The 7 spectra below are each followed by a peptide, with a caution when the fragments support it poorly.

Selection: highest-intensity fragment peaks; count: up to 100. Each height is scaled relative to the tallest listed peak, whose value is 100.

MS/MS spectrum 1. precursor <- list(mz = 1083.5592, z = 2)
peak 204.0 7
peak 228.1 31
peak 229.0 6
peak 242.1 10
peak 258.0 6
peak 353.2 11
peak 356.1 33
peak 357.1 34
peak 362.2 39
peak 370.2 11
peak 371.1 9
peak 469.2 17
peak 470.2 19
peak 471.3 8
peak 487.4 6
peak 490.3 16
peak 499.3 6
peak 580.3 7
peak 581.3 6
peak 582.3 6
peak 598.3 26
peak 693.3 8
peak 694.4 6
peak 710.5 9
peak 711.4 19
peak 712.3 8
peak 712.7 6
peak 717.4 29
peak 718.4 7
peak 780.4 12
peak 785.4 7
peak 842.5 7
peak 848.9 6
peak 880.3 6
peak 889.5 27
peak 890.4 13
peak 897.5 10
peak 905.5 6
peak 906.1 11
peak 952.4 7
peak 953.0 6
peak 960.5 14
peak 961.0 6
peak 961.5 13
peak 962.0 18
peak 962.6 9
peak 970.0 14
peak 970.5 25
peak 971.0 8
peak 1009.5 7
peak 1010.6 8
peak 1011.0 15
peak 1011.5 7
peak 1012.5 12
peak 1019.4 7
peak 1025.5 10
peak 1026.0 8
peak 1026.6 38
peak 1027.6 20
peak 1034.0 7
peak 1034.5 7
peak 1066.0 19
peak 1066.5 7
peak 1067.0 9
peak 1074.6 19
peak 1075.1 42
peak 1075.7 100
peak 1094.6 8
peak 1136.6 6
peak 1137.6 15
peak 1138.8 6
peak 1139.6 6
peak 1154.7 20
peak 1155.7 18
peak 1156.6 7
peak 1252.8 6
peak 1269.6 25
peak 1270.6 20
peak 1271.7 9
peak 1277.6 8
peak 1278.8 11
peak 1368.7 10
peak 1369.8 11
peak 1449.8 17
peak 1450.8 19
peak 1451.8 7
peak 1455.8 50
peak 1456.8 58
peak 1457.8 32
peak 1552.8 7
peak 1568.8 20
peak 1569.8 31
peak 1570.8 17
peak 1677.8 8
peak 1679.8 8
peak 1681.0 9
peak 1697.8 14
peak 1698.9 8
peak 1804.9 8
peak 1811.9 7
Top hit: VQQ[Deamidated]LQISVDQHGDNLKNTK (65%) or VQQLQ[Deamidated]ISVDQHGDNLKNTK (25%) or VQ[Deamidated]QLQISVDQHGDNLKNTK (10%)
The fragments leave the site open.
Precursor neutral mass: 2165.104 Da
Fragment annotation for the first candidate: 362.2: y3, 490.3: y4, 717.4: y6, 889.5: y8, 1026.6: y9, 1154.7: y10, 1269.6: y11, 1368.7: y12, 1455.8: y13, 1568.8: y14, 848.9: y15++, 905.5: y16++, 970.0: y17++, 1034.0: y18++, 228.1: b2, 357.1: b3, 470.2: b4, 598.3: b5, 711.4: b6, 897.5: b8, 1012.5: b9, 1277.6: b11, 1449.8: b13, 1804.9: b16, 1010.6: b18++, 1009.5: y9-NH3, 1136.6: y10-H2O, 1137.6: y10-NH3, 1679.8: y15-NH3, 961.0: y17-H2O++, 580.3: b5-H2O, 693.3: b6-H2O, 780.4: b7-H2O, 1074.6: precursor-H2O++, 471.3: b4 13C, 712.3: b6 13C, 718.4: y6 13C, 890.4: y8 13C, 1027.6: y9 13C, 1270.6: y11 13C, 1369.8: y12 13C, 1450.8: b13 13C, 1681.0: y15-NH3 13C

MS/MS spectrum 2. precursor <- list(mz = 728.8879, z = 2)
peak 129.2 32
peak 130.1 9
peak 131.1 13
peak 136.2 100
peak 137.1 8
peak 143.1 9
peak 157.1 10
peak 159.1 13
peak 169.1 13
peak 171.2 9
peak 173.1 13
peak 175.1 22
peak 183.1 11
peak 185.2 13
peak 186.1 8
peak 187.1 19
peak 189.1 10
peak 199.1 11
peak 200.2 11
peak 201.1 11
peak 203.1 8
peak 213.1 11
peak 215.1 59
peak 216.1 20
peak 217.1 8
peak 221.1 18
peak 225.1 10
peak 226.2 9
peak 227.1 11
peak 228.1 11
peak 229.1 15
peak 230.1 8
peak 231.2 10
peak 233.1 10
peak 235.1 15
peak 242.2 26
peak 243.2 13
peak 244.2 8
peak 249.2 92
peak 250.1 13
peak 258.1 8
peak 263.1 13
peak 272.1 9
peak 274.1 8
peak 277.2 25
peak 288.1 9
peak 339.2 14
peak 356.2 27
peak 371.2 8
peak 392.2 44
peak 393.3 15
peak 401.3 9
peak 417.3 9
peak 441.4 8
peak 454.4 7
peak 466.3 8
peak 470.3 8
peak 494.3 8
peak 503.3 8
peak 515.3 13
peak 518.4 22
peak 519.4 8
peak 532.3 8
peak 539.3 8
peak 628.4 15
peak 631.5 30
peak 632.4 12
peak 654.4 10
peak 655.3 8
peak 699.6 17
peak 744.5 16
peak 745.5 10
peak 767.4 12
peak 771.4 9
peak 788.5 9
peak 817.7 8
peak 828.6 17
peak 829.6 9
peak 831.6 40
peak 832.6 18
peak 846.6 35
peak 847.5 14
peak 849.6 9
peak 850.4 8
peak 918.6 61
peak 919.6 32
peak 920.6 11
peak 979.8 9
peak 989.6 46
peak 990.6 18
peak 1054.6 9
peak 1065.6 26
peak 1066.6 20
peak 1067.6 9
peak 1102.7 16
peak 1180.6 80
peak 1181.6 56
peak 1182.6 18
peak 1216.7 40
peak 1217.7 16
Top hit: YLDFSSIITE[Methyl]VR (85%)
Error: +0.2 ppm
Intensity explained: 37%
Backbone bonds with an ion: 10 of 11
Precursor neutral mass: 1455.761 Da
Fragment annotation: 175.1: y1, 274.1: y2, 417.3: y3, 518.4: y4, 631.5: y5, 744.5: y6, 831.6: y7, 918.6: y8, 1065.6: y9, 1180.6: y10, 277.2: b2, 392.2: b3, 539.3: b4, 249.2: a2, 393.3: b3 13C, 519.4: y4 13C, 632.4: y5 13C, 745.5: y6 13C, 832.6: y7 13C, 919.6: y8 13C, 1066.6: y9 13C, 1181.6: y10 13C

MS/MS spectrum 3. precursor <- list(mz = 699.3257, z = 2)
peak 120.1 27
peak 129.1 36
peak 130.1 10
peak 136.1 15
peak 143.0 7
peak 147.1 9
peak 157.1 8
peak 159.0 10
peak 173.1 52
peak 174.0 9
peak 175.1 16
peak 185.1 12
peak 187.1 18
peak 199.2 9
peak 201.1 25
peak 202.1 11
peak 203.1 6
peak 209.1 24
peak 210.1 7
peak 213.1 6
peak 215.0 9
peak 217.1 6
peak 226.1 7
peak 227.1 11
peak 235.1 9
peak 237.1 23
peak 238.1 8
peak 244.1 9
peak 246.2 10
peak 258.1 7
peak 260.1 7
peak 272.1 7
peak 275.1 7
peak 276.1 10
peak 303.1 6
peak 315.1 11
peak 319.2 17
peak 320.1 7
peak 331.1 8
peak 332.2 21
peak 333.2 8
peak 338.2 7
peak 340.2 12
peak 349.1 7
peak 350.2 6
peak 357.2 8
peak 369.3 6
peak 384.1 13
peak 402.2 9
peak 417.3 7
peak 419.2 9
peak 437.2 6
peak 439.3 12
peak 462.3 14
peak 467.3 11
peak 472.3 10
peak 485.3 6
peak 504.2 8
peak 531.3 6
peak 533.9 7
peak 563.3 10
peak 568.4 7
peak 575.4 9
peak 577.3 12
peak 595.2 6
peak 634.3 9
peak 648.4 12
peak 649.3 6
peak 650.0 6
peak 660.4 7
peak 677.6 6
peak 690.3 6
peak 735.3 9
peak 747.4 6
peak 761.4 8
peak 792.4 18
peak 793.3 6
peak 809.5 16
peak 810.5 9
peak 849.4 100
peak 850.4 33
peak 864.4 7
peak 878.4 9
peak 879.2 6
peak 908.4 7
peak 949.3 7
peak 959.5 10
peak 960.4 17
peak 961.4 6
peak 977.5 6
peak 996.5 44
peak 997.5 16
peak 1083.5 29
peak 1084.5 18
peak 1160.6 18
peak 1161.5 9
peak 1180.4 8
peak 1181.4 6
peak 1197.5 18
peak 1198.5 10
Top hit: SLNSFGGC[Carbamidomethyl]LE[Methyl]GSR (90%)
Error: -2.6 ppm
Intensity explained: 42%
Backbone bonds with an ion: 10 of 12
Precursor neutral mass: 1396.637 Da
Fragment annotation: 175.1: y1, 319.2: y3, 462.3: y4, 575.4: y5, 735.3: y6, 792.4: y7, 849.4: y8, 996.5: y9, 1083.5: y10, 1197.5: y11, 201.1: b2, 315.1: b3, 402.2: b4, 157.1: y1-H2O, 1180.4: y11-NH3, 384.1: b4-H2O, 531.3: b5-H2O, 173.1: a2, 120.1: immonium F, 793.3: y7 13C, 850.4: y8 13C, 997.5: y9 13C, 1084.5: y10 13C, 1181.4: y11-NH3 13C, 1198.5: y11 13C

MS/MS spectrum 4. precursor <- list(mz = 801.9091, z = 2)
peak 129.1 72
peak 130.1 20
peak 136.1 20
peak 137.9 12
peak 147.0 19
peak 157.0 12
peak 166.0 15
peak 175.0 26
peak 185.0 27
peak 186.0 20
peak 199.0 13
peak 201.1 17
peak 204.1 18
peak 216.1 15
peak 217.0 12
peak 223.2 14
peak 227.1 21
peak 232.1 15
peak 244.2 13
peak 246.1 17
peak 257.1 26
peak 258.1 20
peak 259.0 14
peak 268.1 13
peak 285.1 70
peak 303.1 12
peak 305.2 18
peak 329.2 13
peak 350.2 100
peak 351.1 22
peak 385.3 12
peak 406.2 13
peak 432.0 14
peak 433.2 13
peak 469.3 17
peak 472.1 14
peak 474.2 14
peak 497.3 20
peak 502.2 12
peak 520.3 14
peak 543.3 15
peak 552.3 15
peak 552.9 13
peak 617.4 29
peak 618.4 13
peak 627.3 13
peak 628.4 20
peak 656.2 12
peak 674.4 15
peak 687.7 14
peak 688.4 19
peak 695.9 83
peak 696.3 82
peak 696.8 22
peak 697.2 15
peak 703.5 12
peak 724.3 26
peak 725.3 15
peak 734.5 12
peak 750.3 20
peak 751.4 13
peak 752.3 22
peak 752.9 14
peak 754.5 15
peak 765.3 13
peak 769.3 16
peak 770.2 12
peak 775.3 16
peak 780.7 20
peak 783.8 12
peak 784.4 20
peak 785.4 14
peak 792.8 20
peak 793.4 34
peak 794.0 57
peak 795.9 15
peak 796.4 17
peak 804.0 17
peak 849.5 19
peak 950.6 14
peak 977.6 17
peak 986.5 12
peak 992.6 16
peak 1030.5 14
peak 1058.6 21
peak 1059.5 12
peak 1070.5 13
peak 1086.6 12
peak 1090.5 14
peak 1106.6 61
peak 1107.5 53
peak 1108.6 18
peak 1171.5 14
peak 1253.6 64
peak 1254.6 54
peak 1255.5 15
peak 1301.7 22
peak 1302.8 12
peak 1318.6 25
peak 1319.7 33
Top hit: unidentified
Precursor neutral mass: 1601.804 Da

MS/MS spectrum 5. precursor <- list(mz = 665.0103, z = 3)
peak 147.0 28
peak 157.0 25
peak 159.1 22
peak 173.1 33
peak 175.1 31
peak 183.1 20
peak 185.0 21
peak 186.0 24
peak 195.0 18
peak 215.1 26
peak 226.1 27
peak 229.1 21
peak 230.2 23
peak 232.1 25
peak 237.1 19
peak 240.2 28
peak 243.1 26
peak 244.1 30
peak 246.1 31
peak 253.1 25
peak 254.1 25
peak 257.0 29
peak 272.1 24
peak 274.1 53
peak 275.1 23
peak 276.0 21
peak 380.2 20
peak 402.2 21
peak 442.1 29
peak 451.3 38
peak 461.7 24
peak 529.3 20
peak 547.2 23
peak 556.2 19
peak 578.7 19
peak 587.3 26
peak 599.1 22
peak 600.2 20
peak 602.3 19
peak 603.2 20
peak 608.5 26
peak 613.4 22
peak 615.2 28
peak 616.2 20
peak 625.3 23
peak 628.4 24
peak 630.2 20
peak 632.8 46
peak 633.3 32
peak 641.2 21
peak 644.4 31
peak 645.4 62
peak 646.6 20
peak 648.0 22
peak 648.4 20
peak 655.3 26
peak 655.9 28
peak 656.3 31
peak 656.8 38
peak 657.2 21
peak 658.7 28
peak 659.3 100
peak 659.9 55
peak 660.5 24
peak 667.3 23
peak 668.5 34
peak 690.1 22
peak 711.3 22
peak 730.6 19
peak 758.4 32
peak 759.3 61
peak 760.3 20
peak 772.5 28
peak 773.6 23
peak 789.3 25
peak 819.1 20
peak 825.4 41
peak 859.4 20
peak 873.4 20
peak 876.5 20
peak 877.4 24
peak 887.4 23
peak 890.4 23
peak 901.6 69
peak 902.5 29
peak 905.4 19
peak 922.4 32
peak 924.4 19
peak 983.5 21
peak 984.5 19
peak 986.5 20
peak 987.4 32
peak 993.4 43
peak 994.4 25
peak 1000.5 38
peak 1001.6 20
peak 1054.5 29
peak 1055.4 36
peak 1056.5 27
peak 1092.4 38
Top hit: none found
Precursor neutral mass: 1992.009 Da

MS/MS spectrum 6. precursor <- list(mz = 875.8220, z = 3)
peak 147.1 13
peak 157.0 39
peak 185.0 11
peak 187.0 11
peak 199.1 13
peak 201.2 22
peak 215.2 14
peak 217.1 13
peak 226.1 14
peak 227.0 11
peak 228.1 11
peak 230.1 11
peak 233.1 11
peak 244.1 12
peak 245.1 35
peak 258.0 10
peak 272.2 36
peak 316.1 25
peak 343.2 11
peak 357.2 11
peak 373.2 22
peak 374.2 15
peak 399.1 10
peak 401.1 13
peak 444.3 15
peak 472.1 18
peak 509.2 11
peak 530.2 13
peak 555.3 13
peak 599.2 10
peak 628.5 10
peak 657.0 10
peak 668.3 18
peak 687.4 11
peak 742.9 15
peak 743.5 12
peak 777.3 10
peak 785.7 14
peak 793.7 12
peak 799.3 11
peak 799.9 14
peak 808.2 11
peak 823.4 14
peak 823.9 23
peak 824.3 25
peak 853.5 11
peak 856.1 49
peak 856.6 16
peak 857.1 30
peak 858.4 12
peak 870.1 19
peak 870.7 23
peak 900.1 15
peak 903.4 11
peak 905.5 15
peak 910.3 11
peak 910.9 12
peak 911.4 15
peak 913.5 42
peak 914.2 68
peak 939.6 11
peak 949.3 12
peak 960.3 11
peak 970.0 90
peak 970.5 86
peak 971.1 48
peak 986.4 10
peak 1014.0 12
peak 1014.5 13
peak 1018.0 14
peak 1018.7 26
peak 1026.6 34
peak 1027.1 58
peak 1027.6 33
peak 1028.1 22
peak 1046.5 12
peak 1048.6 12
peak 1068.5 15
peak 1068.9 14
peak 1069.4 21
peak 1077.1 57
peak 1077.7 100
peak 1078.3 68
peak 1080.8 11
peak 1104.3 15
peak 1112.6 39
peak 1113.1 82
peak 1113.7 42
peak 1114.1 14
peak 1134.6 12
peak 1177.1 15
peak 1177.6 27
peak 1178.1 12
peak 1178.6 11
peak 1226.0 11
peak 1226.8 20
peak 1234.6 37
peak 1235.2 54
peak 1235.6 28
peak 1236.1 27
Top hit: RISTILFGAAYTC[Carbamidomethyl]LEAATGRALLR with an M+1 precursor (90%)
Intensity explained: 15%
Backbone bonds with an ion: 6 of 23
Precursor neutral mass: 2624.444 Da (M+1 peak)
Fragment annotation: 401.1: y3, 628.5: y5, 1134.6: y21++, 1235.2: y23++, 357.2: b3, 970.5: b18++, 1077.1: b20++, 1112.6: b21++, 157.0: y1-H2O, 472.1: y4 or y13-H2O+++

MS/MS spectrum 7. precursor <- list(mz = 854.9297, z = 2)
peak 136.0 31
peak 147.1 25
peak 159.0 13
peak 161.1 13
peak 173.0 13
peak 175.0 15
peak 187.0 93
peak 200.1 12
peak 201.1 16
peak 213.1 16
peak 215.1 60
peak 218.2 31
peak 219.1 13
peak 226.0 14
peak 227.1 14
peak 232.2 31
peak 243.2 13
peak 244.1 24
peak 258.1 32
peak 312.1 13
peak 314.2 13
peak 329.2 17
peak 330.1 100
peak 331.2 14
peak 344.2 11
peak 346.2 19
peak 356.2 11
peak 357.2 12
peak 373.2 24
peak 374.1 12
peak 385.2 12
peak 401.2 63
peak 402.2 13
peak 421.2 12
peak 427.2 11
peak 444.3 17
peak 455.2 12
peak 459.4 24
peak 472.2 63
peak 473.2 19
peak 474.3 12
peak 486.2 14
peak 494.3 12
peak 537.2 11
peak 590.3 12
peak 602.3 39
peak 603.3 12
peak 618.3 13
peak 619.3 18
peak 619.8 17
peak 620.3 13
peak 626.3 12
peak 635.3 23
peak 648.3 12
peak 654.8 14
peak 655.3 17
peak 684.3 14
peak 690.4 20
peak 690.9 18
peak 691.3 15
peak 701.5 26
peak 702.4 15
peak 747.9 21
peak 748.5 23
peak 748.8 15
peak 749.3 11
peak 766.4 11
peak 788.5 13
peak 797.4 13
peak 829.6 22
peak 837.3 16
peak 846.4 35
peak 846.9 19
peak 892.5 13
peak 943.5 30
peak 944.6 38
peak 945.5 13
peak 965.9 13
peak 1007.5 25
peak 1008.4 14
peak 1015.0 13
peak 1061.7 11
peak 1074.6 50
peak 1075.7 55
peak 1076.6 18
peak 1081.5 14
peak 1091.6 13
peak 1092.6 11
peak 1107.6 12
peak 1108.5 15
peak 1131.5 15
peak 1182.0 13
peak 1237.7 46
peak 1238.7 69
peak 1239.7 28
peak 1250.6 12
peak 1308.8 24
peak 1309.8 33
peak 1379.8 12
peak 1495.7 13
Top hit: DVDAAYMNKVE[Methyl]LQAK (90%)
Error: -3.1 ppm
Intensity explained: 50%
Backbone bonds with an ion: 14 of 14
Precursor neutral mass: 1707.845 Da
Fragment annotation: 147.1: y1, 218.2: y2, 346.2: y3, 459.4: y4, 602.3: y5, 701.5: y6, 829.6: y7, 943.5: y8, 1074.6: y9, 1237.7: y10, 619.3: y10++, 1308.8: y11, 654.8: y11++, 1379.8: y12, 690.4: y12++, 747.9: y13++, 797.4: y14++, 215.1: b2, 330.1: b3, 401.2: b4, 472.2: b5, 635.3: b6, 766.4: b7, 1107.6: b10, 1250.6: b11, 201.1: y2-NH3, 329.2: y3-NH3, 312.1: b3-H2O, 187.0: a2, 373.2: a4, 444.3: a5, 846.4: precursor-H2O++, 136.0: immonium Y, 402.2: b4 13C, 473.2: b5 13C, 603.3: y5 13C, 702.4: y6 13C

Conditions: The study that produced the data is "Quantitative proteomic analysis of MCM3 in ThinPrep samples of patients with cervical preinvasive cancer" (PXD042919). Sampled organism(s): Homo sapiens. Pilot clinical proteomics study testing whether proteins measured in residual ThinPrep cervical cytology samples (notably MCM3 and EVPL) can discriminate women with no lesion (NILM), ASC-US and low-grade lesion or worse (≥LSIL). These runs are the label-free DDA shotgun analyses of individual patient ThinPrep samples, measured in monthly batches on two Orbitrap instruments; targeted PRM was used for quantification. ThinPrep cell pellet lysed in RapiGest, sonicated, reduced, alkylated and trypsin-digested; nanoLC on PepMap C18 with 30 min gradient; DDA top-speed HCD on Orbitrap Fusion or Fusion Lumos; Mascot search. The proteins were cleaved with trypsin. Fragment masses are of low resolution, good to about 0.5 m/z.